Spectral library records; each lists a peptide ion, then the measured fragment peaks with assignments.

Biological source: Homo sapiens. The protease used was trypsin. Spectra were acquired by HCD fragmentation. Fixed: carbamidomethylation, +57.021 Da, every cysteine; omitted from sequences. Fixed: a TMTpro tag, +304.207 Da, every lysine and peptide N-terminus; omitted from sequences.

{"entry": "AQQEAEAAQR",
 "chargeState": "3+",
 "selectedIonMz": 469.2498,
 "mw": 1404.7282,
 "masses": [155.081, 158.092, 173.092, 175.119, 183.076, 200.103, 201.087, 227.842, 238.661, 240.097, 241.082, 252.658, 258.108, 261.171, 269.124, 272.124, 286.150, 303.177, 305.214, 340.161, 348.256, 352.113, 357.188, 374.214, 376.251, 381.209, 393.277, 445.251, 476.314, 504.309, 521.335, 556.282, 574.293, 604.372, 632.367, 645.329, 744.383, 756.361, 761.410, 774.371],
 "heights": [72, 67, 111, 280, 69, 73, 171, 71, 54, 101, 183, 136, 60, 82, 63, 71, 131, 84, 143, 64, 169, 80, 68, 204, 999, 54, 264, 563, 88, 717, 81, 120, 495, 55, 299, 641, 55, 58, 104, 249],
 "annotation": ["", "y1-NH3", "int EA-CO", "y1", "int EA-H2O", "int AQ", "int EA", "", "", "int QE-H2O", "", "", "int QE", "", "", "int AEA", "y2-NH3", "y2", "tag ion", "", "a1", "", "y3-NH3", "y3", "b1", "", "", "y4", "a2", "b2", "", "y5-H2O", "y5", "a3", "b3", "y6", "b4-NH3", "y7-H2O", "b4", "y7"]}
Estimated confidence: high